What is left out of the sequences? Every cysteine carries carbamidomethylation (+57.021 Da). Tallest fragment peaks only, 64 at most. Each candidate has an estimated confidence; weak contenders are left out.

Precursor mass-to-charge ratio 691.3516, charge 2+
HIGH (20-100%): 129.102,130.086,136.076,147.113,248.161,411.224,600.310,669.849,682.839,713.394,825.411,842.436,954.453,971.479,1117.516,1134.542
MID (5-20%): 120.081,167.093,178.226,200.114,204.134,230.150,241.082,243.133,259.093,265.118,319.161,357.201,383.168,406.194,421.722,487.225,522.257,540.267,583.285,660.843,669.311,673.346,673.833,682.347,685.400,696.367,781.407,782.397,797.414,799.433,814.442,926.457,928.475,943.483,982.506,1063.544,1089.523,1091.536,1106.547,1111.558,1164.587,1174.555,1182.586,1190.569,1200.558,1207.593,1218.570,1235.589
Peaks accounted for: 147.113 y1 +K | 540.267 y4 +S[Phospho]IL | 669.311 y5 +E | 782.397 y6 +L | 600.310 b5 | 713.394 b6 +L | 357.201 b6++ | 842.436 b7 +E | 421.722 b7++ | 1235.589 b10 +S[Phospho]IL | 129.102 y1-H2O | 130.086 y1-NH3 | 522.257 y4-H2O | 799.433 y7-H3PO4 | 928.475 y8-H3PO4 | 583.285 b5-NH3 | 696.367 b6-NH3 | 825.411 b7-NH3 | 1218.570 b10-NH3 | 685.400 a6 | 814.442 a7 | 1207.593 a10 | 682.347 precursor-H2O++ | 682.839 precursor-NH3++
Candidate sequences:
1) KVQEN[Deamidated]LES[Phospho]ILK, very likely, 90%
2) KVQ[Deamidated]ENLES[Phospho]ILK, long shot, 5%
Modified residues: deamidation on N5 and phosphorylation on S8; Formula: C57H101N14O23P; Mass error: -1.1 ppm; Intensity explained: 43%; Backbone bonds with an ion: 4 of 10; Precursor neutral mass: 1380.689 Da

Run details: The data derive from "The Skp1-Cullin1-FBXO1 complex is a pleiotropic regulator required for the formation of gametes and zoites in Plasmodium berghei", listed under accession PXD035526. Organism(s): Plasmodium berghei anka.